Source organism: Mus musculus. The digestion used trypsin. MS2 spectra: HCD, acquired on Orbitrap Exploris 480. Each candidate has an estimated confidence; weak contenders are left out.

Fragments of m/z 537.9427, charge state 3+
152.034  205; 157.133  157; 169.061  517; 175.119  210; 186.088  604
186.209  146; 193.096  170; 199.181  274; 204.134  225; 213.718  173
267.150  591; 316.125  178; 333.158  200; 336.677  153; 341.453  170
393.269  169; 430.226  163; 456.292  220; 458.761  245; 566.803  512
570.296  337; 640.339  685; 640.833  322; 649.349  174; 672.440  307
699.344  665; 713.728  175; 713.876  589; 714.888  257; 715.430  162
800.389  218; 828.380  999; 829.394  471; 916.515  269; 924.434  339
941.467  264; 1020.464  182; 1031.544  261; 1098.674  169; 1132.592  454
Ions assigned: y8+ 916.515, y8++ 458.761, y9+ 1031.544, y10+ 1132.592, y10++ 566.803, y11++ 640.339, y12++ 713.876, b2+ 186.088, b3+ 333.158, b2-NH3+ 169.061, b3-NH3+ 316.125
Potential peptides:
* GQFFTDSNGREILK (90%)
Modifications: none
Molecular formula: C71H110N20O23
Error: +0.6 ppm
Explained intensity: 36%
Backbone bonds with an ion: 5 of 13
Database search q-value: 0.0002
Taxon: Mus musculus
Measured neutral mass: 1610.806 Da
Order not fixed by the main ion series: G1-Q2, S7-K14